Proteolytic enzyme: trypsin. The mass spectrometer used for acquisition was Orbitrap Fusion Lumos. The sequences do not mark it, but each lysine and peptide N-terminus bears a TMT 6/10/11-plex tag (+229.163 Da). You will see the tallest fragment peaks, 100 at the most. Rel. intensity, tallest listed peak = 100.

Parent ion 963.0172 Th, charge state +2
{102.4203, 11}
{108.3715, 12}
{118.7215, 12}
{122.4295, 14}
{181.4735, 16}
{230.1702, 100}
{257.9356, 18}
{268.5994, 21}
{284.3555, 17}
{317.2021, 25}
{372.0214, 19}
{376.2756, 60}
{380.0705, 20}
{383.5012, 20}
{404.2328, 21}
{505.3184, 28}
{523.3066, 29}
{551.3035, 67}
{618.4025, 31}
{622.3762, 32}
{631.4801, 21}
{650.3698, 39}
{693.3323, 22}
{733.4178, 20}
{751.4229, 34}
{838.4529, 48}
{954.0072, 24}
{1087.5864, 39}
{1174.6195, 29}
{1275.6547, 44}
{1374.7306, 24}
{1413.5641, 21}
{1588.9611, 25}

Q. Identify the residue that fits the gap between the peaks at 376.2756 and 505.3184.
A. A residue mass of 129.0426, that of glutamate (E), matches the observed gap of 129.0428.

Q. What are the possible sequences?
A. SSFVTSPAADDLEK
Chance of being right: 99%
Alternatives: none in contention

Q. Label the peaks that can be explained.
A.
| m/z | ion |
|---|---|
| 230.1702 | tag ion |
| 317.2021 | b(1) |
| 376.2756 | y(1) |
| 404.2328 | b(2) |
| 505.3184 | y(2) |
| 523.3066 | a(3) |
| 551.3035 | b(3) |
| 618.4025 | y(3) |
| 622.3762 | a(4) |
| 650.3698 | b(4) |
| 751.4229 | b(5) |
| 838.4529 | b(6) |
| 954.0072 | parent-H2O²⁺ |
| 1087.5864 | y(8) |
| 1174.6195 | y(9) |
| 1275.6547 | y(10) |
| 1374.7306 | y(11) |

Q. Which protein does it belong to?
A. OCIA domain-containing protein 1 (OCIAD1, A0A8C0SG06), residues 146 to 159.

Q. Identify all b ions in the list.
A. b1, b2, b3, b4, b5 and b6.

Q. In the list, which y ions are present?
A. y1, y2, y3, y8, y9, y10 and y11.

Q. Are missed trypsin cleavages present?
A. None.